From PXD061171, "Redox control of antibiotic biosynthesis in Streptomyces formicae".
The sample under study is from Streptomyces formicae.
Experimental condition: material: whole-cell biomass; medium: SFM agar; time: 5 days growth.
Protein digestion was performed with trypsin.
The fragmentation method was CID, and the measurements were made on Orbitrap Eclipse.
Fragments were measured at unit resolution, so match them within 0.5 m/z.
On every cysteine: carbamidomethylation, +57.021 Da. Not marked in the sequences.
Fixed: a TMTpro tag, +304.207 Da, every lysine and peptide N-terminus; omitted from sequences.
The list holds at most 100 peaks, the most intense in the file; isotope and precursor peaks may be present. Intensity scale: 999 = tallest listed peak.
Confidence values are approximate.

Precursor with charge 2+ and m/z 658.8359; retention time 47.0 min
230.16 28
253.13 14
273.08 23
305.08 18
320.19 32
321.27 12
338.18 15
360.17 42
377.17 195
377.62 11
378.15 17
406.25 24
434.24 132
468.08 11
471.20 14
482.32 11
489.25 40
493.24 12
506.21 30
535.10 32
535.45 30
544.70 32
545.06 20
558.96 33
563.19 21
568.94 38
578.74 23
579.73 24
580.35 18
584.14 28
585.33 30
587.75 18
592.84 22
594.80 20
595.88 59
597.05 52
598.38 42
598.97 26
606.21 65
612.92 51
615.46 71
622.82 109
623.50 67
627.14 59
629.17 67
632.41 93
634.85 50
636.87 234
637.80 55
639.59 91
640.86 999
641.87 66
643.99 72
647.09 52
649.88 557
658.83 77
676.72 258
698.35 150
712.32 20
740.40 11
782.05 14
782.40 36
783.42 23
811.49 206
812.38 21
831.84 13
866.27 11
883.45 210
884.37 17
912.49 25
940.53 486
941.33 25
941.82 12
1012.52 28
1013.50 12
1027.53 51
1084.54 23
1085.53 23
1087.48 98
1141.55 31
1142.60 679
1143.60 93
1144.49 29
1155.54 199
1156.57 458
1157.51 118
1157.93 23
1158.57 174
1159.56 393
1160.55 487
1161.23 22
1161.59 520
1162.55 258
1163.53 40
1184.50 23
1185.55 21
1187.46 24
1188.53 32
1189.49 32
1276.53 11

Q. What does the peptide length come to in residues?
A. Residues: 8.

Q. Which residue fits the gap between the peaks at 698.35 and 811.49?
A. They sit 113.14 apart, and that matches leucine or isoleucine (L/I) (residue mass 113.08).

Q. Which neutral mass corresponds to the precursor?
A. The expression (m/z − 1.00728) × 2 evaluates to 1315.657 Da.

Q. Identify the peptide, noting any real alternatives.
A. ETYIESDR 99%

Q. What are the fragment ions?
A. 273.08 = y2-NH3 | 360.17 = y3-NH3 | 377.17 = y3 | 406.25 = a1 | 434.24 = b1 | 489.25 = y4-NH3 | 506.21 = y4 | 535.45 = b2 | 649.88 = precursor-H2O 2+ | 698.35 = b3 | 782.40 = y6 | 783.42 = y6 isotope | 811.49 = b4 | 812.38 = b4 isotope | 883.45 = y7 | 884.37 = y7 isotope | 912.49 = a5 | 940.53 = b5 | 941.33 = b5 isotope | 1027.53 = b6 | 1142.60 = b7 | 1143.60 = b7 isotope

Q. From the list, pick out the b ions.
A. b1, b2, b3, b4, b5, b6 and b7.